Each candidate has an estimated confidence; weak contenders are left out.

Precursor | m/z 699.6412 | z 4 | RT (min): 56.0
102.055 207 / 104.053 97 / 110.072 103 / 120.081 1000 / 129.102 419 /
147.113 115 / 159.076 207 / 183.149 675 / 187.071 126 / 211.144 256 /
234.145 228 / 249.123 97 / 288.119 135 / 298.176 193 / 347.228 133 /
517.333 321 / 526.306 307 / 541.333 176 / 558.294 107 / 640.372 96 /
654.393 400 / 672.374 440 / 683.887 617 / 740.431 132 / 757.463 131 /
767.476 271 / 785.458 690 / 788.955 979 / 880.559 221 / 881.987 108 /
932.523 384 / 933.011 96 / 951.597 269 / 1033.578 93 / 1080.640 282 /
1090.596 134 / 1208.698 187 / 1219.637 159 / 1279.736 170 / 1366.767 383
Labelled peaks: 147.113 = y1 +K; 234.145 = y2 +S; 347.228 = y3 +L; 517.333 = y5 +GL; 654.393 = y6 +H; 767.476 = y7 +L; 880.559 = y8 +L; 951.597 = y9 +A; 1080.640 = y10 +E; 1208.698 = y11 +Q; 1279.736 = y12 +A; 640.372 = y12++; 1366.767 = y13 +S; 683.887 = y13++; 740.431 = y14++ +I; 788.955 = y15++ +P; 526.306 = y15+++; 881.987 = y17++ +GE; 541.333 = b5; 672.374 = b6 +M; 785.458 = b7 +L; 932.523 = b8 +F; 1033.578 = b9 +T; 1090.596 = b10 +G; 1219.637 = b11 +E; 129.102 = y1-H2O; 211.144 = b2-NH3; 757.463 = a7; 159.076 = int TG; 187.071 = int GE; 249.123 = int FT; 288.119 = int TGE; 298.176 = int PIS; 102.055 = imm. E; 104.053 = imm. M; 110.072 = imm. H; 120.081 = imm. F
Peptide: KVALEMLFTGEPISAQEALLHGLLSK
Certainty: 99%
Runners-up: none in contention
Modified residues: none; Molecular formula: C127H211N31O37S; Theoretical neutral mass: 2794.5303 Da; Precursor mass error: +1.9 ppm; Share of listed intensity explained: 92%; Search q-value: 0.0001; Protein match: Enoyl-CoA hydratase domain-containing protein 3, mitochondrial (ECHDC3, Q96DC8); Protein positions: 197-222; Order not fixed by the main ion series: K1-E5, G22-L23

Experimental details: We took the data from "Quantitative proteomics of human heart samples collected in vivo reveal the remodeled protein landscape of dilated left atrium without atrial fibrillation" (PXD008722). Source organism: Homo sapiens. The sample: material: right atrium biopsy; clinical group: mitral valve regurgitation; fraction: 6. Protein digestion was performed with trypsin. The instrument in this experiment was Q Exactive; ions were fragmented by HCD.